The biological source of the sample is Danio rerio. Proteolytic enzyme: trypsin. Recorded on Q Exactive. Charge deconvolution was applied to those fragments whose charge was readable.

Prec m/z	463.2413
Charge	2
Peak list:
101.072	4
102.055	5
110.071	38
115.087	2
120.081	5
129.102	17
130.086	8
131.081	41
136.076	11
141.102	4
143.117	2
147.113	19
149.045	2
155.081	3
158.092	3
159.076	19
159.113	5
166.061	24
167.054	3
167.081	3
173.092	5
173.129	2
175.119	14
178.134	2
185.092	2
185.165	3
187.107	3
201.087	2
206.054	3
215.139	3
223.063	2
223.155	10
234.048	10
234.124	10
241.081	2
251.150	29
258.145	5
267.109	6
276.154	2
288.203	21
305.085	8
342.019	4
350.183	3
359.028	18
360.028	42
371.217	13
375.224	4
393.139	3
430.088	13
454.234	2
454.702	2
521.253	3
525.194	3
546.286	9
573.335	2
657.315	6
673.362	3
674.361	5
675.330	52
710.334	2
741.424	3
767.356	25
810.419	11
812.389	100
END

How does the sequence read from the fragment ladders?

The precursor's neutral mass is 924.468 Da, given m/z 463.2413 and charge 2+.

Beginning at water plus a proton (19.018), read the y ions from the C-terminus:
y1 175.119: +156.101 = R
y2 288.203: +113.084 = L/I
y4 546.286: +258.083 = a mass that would fit E + E
y5 675.330: +129.044 = E
y6 812.389: +137.059 = H
Between the last y ion and the whole peptide (MH+): 113.09 = L/I

So far the sequence reads LHE<258.083>LR, with masses in place of the unread parts. L is written for L/I.

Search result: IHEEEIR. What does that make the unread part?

258.083 Da is EE, whose residues add up to 258.085.
The whole peptide comes to 924.466 Da, against 924.468 measured.

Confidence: very strong, 99%
Identified fragments: {"102.055": "immonium E", "110.071": "immonium H", "158.092": "y1-NH3", "175.119": "y1", "223.155": "a2", "251.150": "b2", "267.109": "HE internal", "288.203": "y2", "454.234": "precursor-H2O²⁺", "525.194": "HEEE internal", "546.286": "y4", "657.315": "y5-H2O", "675.330": "y5", "812.389": "y6"}